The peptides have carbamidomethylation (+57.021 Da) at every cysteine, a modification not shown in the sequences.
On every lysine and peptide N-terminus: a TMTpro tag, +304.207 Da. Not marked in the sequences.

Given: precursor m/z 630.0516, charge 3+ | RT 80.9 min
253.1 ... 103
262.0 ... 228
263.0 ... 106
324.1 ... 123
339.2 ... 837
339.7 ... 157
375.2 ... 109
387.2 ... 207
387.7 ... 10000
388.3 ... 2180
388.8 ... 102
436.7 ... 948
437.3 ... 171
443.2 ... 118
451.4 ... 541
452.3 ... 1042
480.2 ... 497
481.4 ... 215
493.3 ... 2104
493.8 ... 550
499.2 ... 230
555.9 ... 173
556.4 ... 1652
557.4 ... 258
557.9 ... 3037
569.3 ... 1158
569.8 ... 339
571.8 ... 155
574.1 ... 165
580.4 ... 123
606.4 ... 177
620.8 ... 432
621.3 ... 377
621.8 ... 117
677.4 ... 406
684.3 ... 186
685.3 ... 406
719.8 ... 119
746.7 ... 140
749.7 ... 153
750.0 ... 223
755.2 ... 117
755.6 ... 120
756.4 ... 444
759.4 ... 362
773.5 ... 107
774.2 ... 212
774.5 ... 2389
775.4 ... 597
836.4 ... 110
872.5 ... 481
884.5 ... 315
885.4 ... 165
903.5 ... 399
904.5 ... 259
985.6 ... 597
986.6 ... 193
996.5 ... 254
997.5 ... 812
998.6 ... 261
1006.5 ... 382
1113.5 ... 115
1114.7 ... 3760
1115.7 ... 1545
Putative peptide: ALGVNIIEPPEK (prob. 0.99)
Mods: only the fixed ones
Molecular formula: C74[13C]14H148N16[15N]4O24
Theoretical neutral mass: 1887.1326 Da
Share of listed intensity explained: 71%
Backbone bonds with an ion: 6 of 11
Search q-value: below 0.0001
Residues whose order the peaks leave open: A1-N5, P10-E11
Annotated peaks:
451.4	y(1)
677.4	y(3)
339.2	y(3)^2
774.5	y(4)
387.7	y(4)^2
903.5	y(5)
452.3	y(5)^2
759.4	b(5)
872.5	b(6)
436.7	b(6)^2
985.6	b(7)
493.3	b(7)^2
1114.7	b(8)
557.9	b(8)^2
756.4	y(4)-H2O
556.4	y(7)-H2O^2
775.4	y(4) M+1
904.5	y(5) M+1
986.6	b(7) M+1
1115.7	b(8) M+1

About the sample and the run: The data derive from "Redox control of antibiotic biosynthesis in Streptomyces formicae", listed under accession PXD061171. The sample was taken from Streptomyces formicae. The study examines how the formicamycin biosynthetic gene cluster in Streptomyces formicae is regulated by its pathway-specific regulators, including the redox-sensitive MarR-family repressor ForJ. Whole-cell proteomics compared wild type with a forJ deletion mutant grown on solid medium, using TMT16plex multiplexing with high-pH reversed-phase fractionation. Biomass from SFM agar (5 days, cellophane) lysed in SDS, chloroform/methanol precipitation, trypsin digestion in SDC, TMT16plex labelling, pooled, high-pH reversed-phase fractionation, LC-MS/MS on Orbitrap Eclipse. Recorded for this sample: material: whole-cell biomass; medium: SFM agar; time: 5 days growth. Proteins were proteolysed with trypsin. The spectra come from Orbitrap Eclipse, and fragmentation was by CID. Fragment m/z values are accurate only to about 0.5.